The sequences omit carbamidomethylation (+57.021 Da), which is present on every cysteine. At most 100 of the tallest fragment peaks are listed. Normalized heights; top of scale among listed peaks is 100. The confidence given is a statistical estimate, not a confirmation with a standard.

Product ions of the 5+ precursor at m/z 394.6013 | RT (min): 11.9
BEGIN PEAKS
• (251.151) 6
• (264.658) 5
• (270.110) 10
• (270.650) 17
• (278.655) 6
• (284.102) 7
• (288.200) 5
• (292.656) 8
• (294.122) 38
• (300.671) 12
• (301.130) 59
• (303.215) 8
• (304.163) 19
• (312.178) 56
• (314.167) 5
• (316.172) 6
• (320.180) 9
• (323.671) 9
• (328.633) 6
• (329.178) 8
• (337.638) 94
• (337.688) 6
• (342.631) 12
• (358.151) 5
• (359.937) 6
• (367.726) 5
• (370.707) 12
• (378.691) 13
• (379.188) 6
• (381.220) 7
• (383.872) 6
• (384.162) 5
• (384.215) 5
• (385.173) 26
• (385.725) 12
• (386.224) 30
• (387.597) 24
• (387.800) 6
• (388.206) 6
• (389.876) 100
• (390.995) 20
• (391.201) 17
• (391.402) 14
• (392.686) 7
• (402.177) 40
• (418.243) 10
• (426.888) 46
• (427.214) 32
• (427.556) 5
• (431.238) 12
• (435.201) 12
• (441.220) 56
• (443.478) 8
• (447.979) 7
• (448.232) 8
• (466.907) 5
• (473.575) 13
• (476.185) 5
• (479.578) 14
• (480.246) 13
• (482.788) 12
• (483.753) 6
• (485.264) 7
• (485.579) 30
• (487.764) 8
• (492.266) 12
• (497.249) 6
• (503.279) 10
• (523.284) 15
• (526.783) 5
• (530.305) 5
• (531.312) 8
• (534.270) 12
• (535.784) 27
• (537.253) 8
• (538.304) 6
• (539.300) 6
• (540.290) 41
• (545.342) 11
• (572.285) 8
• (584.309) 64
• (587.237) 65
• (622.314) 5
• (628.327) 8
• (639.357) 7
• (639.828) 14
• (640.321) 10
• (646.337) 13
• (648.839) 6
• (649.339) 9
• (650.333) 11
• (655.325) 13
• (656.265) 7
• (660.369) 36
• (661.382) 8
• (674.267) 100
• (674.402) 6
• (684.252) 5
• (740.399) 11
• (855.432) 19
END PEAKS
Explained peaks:
mz,ion
304.163,y2
441.220,y3
540.290,y4
270.650,y4^2
639.357,y5
320.180,y5^2
740.399,y6
370.707,y6^2
855.432,y7
492.266,y8^2
535.784,y9^2
584.309,y10^2
389.876,y10^3
485.579,y13^3
301.130,b2
402.177,b3
572.285,b5
483.753,y8-NH3^2
526.783,y9-H2O^2
639.828,y11-H2O^2
640.321,y11-NH3^2
384.162,b3-H2O
497.249,b4-H2O
655.325,b6-H2O
392.686,b7-H2O^2
390.995,parent-H2O^5
391.201,parent-NH3^5
385.173,GTEP internal
628.327,PSKDTV internal
391.402,parent-NH3^5 iso1
Best candidate: YHTLGTEPSKDTVVHER
Confidence: secure, 99%
Lower-ranked matches: none found
Modifications: none
Theoretical neutral mass: 1967.9701 Da
Intensity explained: 40%
Cleavages seen: 13 of 16
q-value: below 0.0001
Species: Myxococcus xanthus

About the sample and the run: Species: Myxococcus xanthus DK 1622. The study asks how the phosphorylated single-domain response regulator EpsW activates exopolysaccharide biosynthesis in Myxococcus xanthus. It compares whole-cell proteomes of an epsW deletion mutant and wild type, and uses MiniTurbo proximity labelling (mTurbo-EpsW versus an sfGFP-mTurbo control) in wild type, difE and difD difG mutant backgrounds to find EpsW interaction partners. Sample conditions: strain: DK1622 background; material: cells. Enzyme used for proteolysis: trypsin. MS2 spectra: HCD, acquired on Orbitrap Exploris 480.